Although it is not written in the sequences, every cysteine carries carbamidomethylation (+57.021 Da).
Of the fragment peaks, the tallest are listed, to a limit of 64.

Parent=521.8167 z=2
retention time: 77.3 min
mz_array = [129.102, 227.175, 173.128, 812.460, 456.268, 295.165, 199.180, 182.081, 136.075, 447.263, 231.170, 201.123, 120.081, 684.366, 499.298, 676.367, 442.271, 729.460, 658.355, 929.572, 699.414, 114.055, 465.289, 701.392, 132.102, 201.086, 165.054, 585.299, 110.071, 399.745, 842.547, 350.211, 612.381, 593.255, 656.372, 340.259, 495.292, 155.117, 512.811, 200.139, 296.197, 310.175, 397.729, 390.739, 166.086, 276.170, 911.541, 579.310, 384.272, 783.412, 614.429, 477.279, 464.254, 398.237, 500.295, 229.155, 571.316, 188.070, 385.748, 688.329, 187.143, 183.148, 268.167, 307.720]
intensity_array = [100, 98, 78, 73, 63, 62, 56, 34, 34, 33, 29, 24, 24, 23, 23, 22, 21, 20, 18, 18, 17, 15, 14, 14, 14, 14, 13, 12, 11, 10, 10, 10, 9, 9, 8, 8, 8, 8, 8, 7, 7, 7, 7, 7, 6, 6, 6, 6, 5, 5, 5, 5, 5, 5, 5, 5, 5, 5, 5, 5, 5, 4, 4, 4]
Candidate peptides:
  (+42.01)-ASLDRVKVL (prob. 99%)
Molecular formula: C46H83N13O14
Calculated monoisotopic mass: 1041.6182 Da
Precursor error: +0.6 ppm
Matched intensity: 33%
Protein's organism: Homo sapiens
Precursor neutral mass: 1041.619 Da
Assignments: 114.055 (b1) | 132.102 (y1) | 201.086 (b2) | 231.170 (y2) | 307.720 (y5^2) | 384.272 (int. RVK) | 397.729 (b7-H2O^2) | 447.263 (b8-H2O^2) | 456.268 (b8^2) | 465.289 (y8^2) | 499.298 (int. DRVK) | 512.811 (prec-H2O^2) | 585.299 (b5) | 614.429 (y5) | 656.372 (a6) | 684.366 (b6) | 729.460 (y6) | 812.460 (b7) | 842.547 (y7) | 929.572 (y8)

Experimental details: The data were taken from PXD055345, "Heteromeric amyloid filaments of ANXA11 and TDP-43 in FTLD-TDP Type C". Source species: Homo sapiens. The sample: material: prefrontal cortex, sarkosyl-insoluble filament extract; clinical group: FTLD-TDP type C; extract: sarkosyl-insoluble, chymotrypsin digest; fraction: 4. The enzyme used for digestion was chymotrypsin. The peptide ions were fragmented by HCD; the mass spectrometer was Q Exactive Plus.